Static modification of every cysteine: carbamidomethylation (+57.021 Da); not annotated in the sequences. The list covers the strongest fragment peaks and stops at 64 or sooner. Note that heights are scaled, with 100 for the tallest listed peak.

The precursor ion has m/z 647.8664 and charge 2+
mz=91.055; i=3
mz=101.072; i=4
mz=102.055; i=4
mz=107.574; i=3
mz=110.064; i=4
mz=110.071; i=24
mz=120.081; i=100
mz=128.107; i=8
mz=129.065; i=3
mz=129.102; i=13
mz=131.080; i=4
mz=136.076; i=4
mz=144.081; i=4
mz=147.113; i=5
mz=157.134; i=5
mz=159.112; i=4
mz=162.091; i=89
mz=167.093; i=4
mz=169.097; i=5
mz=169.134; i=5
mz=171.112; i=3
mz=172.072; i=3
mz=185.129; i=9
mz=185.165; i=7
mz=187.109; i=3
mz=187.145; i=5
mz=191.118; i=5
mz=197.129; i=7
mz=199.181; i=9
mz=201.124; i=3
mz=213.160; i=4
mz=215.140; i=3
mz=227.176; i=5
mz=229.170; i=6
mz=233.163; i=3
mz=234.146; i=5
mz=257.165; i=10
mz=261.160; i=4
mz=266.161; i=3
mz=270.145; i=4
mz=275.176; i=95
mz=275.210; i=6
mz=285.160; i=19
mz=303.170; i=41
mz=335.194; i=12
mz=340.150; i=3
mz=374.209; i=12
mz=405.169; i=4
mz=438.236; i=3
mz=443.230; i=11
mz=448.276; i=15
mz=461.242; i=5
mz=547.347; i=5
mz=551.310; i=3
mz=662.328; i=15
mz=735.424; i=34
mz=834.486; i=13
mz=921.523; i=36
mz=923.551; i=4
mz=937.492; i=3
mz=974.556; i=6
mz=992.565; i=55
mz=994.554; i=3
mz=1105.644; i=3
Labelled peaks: 147.11: y1 +K | 234.15: y2 +S | 335.19: y3 +T | 448.28: y4 +L | 547.35: y5 +V | 735.42: y7 +ST | 834.49: y8 +V | 921.52: y9 +S | 992.57: y10 +A | 1105.64: y11 +L | 303.17: b2 +(ac)-FL | 374.21: b3 +A | 461.24: b4 +S | 129.10: y1-H2O | 974.56: y10-H2O | 285.16: b2-H2O | 443.23: b4-H2O | 162.09: a1 | 275.18: a2 | 157.13: int LA-CO | 159.11: int SV-CO | 169.10: int SV-H2O | 185.13: int LA | 185.17: int VL-CO | 187.11: int SV | 187.15: int LT-CO | 197.13: int LT-H2O | 201.12: int TV | 213.16: int VL | 215.14: int LT | 120.08: F immonium
Top candidate: (ac)-FLASVSTVLTSK
P(correct): 80%
Measured neutral mass: 1293.718 Da

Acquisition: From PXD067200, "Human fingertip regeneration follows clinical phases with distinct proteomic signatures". The sample is from Homo sapiens. Sample conditions: material: wound fluid; clinical group: fingertip amputation wound; treatment: silicone finger cap. Digested with trypsin. Recorded on Q Exactive HF.